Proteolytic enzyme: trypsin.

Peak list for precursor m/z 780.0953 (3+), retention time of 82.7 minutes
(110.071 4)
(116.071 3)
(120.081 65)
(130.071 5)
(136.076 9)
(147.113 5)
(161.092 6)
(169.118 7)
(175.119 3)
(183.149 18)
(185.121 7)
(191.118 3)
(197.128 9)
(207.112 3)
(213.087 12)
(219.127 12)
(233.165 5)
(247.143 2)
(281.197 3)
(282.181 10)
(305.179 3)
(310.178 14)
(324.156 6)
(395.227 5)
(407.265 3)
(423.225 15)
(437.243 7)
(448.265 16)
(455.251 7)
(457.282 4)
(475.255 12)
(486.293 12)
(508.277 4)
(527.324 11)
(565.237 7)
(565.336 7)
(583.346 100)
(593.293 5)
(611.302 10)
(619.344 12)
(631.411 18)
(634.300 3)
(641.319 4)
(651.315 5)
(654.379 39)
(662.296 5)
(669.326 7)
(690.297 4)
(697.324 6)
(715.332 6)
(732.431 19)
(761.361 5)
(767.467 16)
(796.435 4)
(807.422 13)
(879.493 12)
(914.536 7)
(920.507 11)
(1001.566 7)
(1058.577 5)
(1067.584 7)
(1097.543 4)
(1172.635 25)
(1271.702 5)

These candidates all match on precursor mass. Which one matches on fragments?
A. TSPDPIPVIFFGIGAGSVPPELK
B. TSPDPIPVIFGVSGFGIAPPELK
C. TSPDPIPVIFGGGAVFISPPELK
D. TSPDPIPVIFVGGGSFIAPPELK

D, TSPDPIPVIFVGGGSFIAPPELK. Series b and y, matched ions: 8 for A, 10 for B, 8 for C and 14 for D.

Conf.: very strong, 99%
Peak labels:
120.081 → imm F
147.113 → y1
161.092 → a2
197.128 → internal PV
213.087 → internal PD
247.143 → internal FV
282.181 → internal IAP
324.156 → internal PPE
407.265 → internal PIPV
423.225 → internal PDPI
437.243 → internal PPEL
457.282 → internal PVIF
486.293 → y4
565.336 → y5-H2O
583.346 → y5
593.293 → b6-H2O
611.302 → b6
619.344 → internal PDPIPV
654.379 → y6
767.467 → y7
807.422 → b8
914.536 → y8
920.507 → b9
1001.566 → y9
1058.577 → y10
1067.584 → b10
1172.635 → y12
1271.702 → y13